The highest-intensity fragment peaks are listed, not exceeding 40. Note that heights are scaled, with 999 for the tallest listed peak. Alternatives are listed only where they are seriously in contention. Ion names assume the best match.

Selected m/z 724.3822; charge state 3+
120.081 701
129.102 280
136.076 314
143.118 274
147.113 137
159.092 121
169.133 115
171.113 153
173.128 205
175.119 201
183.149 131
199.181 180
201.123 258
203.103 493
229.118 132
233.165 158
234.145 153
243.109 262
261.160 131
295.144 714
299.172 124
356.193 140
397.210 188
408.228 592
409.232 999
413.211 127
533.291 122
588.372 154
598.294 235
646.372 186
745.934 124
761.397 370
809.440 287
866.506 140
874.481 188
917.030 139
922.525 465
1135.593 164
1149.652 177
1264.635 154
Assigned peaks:
175.119 → y1
533.291 → y4
646.372 → y5
761.397 → y6
874.481 → y7
1135.593 → y10
1264.635 → y11
243.109 → b2
356.193 → b3
598.294 → b5
120.081 → immonium F
Match: NQINQPLVEGGFIDLINMR
Confidence in the match: confident, 99%
Modifications: none
Precursor mass error: +2.0 ppm
Backbone bonds with an ion: 10 of 18

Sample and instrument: Cleaved with trypsin. Instrument used: Orbitrap Exploris 480. Fragmentation used: HCD.